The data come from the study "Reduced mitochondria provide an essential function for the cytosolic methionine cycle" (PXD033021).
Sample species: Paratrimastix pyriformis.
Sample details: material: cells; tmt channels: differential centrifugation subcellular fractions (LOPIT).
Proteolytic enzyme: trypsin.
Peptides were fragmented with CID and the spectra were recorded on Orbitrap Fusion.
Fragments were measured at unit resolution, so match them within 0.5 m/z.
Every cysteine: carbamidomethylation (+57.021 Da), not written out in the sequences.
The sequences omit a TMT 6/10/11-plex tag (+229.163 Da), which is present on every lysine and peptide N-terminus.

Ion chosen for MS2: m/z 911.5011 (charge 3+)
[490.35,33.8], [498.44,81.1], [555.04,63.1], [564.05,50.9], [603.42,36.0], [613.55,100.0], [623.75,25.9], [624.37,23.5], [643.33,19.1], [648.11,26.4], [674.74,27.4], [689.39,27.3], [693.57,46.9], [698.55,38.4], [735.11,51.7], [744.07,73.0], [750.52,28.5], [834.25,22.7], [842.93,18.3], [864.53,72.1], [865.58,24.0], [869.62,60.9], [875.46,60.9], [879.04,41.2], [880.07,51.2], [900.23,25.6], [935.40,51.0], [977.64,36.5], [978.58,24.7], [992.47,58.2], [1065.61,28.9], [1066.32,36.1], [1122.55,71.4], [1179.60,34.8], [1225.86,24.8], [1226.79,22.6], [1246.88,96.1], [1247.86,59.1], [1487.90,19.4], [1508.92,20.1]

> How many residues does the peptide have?
Residues: 20.

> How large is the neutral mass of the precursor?
2731.481 Da, obtained as 3 × (m/z − 1.00728).

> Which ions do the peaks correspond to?
490.35 = y2; 603.42 = y3; 750.52 = y4; 864.53 = y5; 977.64 = y6; 1246.88 = y9; 624.37 = y9²⁺; 674.74 = y10²⁺; 643.33 = b3; 564.05 = b8²⁺; 1225.86 = b9; 613.55 = b9²⁺; 693.57 = b10²⁺; 744.07 = b11²⁺; 842.93 = b13²⁺; 935.40 = b15²⁺; 992.47 = b16²⁺; 1065.61 = b17²⁺; 1122.55 = b18²⁺; 1179.60 = b19²⁺; 735.11 = b11-H2O²⁺; 834.25 = b13-H2O²⁺; 869.62 = b14-H2O²⁺; 865.58 = y5 iso1; 978.58 = y6 iso1; 1226.79 = b9 iso1; 1247.86 = y9 iso1

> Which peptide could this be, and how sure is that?
EHFPTATLVCTPTALNFLNK
Confidence: 0.99
Not ruled out: none

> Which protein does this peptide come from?
Flavo-diiron protein FprA1 (PAPYR_9608, A0ABQ8UF57), residues 103 to 122.

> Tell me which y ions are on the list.
y2, y3, y4, y5, y6, y9 and y10.

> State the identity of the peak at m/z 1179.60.
Assignment for m/z 1179.60: b19²⁺, i.e. the first 19 residues (EHFPTATLVCTPTALNFLN), charge 2+.